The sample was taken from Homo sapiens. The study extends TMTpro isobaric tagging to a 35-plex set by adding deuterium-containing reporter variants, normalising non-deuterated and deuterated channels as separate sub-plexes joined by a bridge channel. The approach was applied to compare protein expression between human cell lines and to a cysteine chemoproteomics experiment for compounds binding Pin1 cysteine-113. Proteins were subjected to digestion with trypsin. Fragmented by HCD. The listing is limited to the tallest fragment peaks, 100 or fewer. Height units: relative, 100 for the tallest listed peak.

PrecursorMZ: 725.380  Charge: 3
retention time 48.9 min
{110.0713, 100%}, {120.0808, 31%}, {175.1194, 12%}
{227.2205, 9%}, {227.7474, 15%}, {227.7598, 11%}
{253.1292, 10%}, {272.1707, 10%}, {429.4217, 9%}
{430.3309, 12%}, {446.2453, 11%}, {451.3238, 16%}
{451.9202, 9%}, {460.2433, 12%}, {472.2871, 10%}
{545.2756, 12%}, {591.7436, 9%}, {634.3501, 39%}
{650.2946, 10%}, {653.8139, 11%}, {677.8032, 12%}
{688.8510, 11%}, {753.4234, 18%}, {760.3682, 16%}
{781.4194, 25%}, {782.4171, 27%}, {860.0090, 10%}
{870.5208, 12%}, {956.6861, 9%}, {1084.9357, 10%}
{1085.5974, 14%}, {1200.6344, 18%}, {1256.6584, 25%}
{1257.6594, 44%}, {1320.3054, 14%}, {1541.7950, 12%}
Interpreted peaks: y1 = 175.1194, y2 = 272.1707, y4 = 472.2871, y10 = 1085.5974, y12 = 1256.6584, b4 = 634.3501, b5 = 781.4194, b8^2 = 545.2756, y7-NH3 = 753.4234, y13-NH3^2 = 688.8510, immonium H = 110.0713, immonium F = 120.0808
Top candidate: [TMTpro]-SGQGFHGNSEVNAILSPR
Certainty: 90%
Mods: a TMTpro tag on the N-terminus
Formula: C87[13C]7H149N27[15N]2O30
Bonds covered: 7 of 17
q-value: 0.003
Source protein: Pumilio homolog 2 (PUM2, Q8TB72)
Taxon: Homo sapiens